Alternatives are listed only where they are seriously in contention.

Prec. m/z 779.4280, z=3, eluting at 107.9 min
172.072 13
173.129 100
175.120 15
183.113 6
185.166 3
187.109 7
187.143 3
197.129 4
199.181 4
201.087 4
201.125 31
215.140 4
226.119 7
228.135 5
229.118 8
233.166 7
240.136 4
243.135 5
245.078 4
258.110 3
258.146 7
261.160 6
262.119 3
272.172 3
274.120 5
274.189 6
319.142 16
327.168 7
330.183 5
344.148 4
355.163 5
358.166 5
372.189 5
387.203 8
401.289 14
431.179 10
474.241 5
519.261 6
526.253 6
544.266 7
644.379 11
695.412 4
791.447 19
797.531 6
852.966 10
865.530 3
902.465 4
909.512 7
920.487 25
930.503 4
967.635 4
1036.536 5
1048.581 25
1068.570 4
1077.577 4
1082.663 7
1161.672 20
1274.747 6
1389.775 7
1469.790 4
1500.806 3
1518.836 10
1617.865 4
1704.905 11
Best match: SIGNFISVEDILKEFGADILR - confident
Modifications: none; Theoretical neutral mass: 2335.2424 Da; Order not fixed by the main ion series: S1-I2, S7-V8, G16-D18
Annotated peaks: a2 = 173.129 | b2 = 201.125 | y8 = 920.487 | y9 = 1048.581 | y10 = 1161.672 | y7 = 791.447 | GNF internal = 319.142 | y1 = 175.120 | y3 = 401.289 | GN internal = 172.072 | y15 = 1704.905 | y6 = 644.379 | SVED internal = 431.179 | y15(2+) = 852.966 | y13 = 1518.836 | VE internal = 229.118 | y12 = 1389.775 | y16(2+) = 909.512 | SV internal = 187.109 | b3 = 258.146 | FI-CO internal = 233.166 | y11 = 1274.747 | b2-H2O = 183.113 | FI internal = 261.160 | b5 = 519.261 | b4-NH3 = 355.163 | b4 = 372.189 | y8-H2O = 902.465 | b3-H2O = 240.136 | ED internal = 245.078 | VED internal = 344.148 | y19(2+) = 1068.570 | NF internal = 262.119 | y13-H2O = 1500.806

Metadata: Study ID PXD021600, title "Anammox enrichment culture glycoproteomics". The study covers Candidatus Kuenenia stuttgartensis and Candidatus Brocadia sapporoensis. The protease used was trypsin. MS/MS on Q Exactive, fragmentation by HCD.